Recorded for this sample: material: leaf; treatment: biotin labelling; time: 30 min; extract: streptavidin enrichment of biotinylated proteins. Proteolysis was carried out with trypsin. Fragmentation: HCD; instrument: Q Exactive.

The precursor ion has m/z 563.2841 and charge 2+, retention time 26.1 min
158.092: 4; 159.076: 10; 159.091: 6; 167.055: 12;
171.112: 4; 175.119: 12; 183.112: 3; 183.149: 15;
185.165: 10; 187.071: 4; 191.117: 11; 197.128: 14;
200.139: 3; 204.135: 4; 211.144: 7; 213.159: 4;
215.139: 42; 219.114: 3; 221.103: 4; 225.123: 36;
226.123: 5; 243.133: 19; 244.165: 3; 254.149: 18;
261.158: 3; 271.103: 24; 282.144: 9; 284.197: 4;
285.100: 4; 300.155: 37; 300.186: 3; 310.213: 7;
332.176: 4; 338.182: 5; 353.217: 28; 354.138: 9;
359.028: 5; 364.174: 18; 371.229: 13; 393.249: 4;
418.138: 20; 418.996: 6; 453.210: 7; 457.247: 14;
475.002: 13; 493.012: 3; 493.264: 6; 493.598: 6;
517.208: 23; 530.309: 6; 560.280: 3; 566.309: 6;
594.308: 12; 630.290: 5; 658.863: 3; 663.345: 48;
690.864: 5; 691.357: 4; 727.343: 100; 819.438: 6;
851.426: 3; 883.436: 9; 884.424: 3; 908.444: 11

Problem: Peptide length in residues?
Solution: 10 residues in total.

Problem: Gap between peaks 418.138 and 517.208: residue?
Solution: Taking the difference yields 99.070, in agreement with valine (V), residue mass 99.068.

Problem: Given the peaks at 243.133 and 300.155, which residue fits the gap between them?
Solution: Here the gap is 57.022, a match for glycine (G) with its residue mass of 57.021.

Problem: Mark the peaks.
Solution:
y6 727.343
y6-CH4SO 663.345
a2 215.139
b3 300.155
b2-H2O 225.123
y2 271.103
y4 517.208
y3 418.138
b2 243.133
y6++ 364.174
internal GVP 254.149
internal PI-CO 183.149
internal PIVM(ox) 457.247
internal VP 197.128
internal PIVM(ox)H 594.308
internal IV-CO 185.165
b3-H2O 282.144
y3-CH4SO 354.138
y8 883.436
internal PI 211.144
y4-CH4SO 453.210
internal VPI 310.213
y8-CH4SO 819.438
y5 630.290
internal LG 171.112
y6-CH4SO++ 332.176
internal M(ox)H 285.100
internal IV 213.159

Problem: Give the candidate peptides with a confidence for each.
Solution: ELGVPIVM(ox)HD
Confidence: firm, 99%

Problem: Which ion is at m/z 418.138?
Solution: Ion: y3. m/z: 418.138. Corresponds to the last 3 residues (MHD), charge 1+.

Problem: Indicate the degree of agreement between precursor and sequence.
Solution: The theoretical value, m/z 563.2841, yields a relative error of 0.0 ppm.

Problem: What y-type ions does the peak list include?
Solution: y2, y3, y4, y5, y6 and y8.

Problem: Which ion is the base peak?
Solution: m/z 727.343 is y6: the last 6 residues (PIVMHD), charge 1+.